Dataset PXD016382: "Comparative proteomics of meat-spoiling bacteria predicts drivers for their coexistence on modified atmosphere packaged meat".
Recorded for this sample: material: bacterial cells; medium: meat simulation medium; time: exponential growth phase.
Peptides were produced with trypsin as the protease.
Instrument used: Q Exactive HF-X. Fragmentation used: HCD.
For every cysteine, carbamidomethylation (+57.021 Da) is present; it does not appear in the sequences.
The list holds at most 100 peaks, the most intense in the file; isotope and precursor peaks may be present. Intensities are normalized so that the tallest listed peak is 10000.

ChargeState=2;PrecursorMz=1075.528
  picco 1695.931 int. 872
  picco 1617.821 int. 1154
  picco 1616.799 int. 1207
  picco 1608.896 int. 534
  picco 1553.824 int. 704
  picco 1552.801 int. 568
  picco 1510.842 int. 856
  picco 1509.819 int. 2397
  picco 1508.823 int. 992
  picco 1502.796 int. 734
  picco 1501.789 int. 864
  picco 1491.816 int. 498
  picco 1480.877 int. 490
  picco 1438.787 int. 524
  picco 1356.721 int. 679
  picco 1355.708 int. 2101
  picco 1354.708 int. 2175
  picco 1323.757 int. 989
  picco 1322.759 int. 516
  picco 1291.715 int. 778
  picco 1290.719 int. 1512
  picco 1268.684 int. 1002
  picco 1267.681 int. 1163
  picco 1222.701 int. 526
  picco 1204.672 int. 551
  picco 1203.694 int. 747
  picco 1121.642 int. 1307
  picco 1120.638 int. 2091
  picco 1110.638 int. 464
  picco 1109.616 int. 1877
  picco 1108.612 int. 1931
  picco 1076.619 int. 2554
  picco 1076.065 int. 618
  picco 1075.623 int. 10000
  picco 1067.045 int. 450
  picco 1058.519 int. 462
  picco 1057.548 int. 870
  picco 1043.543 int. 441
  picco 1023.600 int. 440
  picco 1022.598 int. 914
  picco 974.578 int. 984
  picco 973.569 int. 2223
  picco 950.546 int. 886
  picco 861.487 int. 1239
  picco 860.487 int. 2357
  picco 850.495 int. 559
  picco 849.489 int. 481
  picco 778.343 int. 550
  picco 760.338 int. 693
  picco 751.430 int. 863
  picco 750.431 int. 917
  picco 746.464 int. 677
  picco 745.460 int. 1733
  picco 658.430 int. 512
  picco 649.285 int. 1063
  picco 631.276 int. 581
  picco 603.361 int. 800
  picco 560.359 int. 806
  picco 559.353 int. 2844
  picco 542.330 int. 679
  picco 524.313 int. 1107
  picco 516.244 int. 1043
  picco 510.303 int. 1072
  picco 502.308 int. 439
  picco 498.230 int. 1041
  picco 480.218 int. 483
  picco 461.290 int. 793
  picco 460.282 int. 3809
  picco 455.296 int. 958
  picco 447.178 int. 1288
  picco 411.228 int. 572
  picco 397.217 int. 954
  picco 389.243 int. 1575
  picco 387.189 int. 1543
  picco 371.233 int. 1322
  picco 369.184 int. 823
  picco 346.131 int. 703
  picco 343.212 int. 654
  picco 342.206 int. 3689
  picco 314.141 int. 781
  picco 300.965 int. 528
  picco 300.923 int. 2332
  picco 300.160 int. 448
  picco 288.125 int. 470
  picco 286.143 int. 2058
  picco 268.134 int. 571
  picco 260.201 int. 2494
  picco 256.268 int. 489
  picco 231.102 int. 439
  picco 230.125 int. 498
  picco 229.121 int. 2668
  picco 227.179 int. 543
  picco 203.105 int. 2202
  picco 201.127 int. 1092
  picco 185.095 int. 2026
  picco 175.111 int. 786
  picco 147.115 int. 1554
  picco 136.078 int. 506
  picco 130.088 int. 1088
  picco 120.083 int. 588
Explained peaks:
ion	m/z
immonium F	120.083
y1-NH3	130.088
y1	147.115
a2	175.111
b2-H2O	185.095
b2	203.105
y2	260.201
b3-H2O	286.143
internal-VAE	300.160
internal-TED	346.131
y3-H2O	371.233
b4-H2O	387.189
y3	389.243
internal-TTED	447.178
y4	460.282
b5-H2O	516.244
y5-NH3	542.330
y5	559.353
y5+i	560.359
b6	649.285
y6	658.430
y7	745.460
y7+i	746.464
b7-H2O	778.343
y8	860.487
y8+i	861.487
y9	973.569
y9+i	974.578
y10	1120.638
y10+i	1121.642
y11	1267.681
y11+i	1268.684
y12	1354.708
y12+i	1355.708
y12+2i	1356.721
y13	1501.789
y13+i	1502.796
y14-CH4SO	1552.801
y14	1616.799
ID: TTTTEDFSM(ox)FLDSVVAEIK
Est. probability: 0.99
Chemical formula: C94H148N20O35S
Share of listed intensity explained: 45%
Bond coverage: 15 of 18
Source protein: Threonine--tRNA ligase (thrS, A0AAW9KAG6)
Organism: Carnobacterium maltaromaticum
Neutral mass: 2149.041 Da
Residues whose order the peaks leave open: T3-E5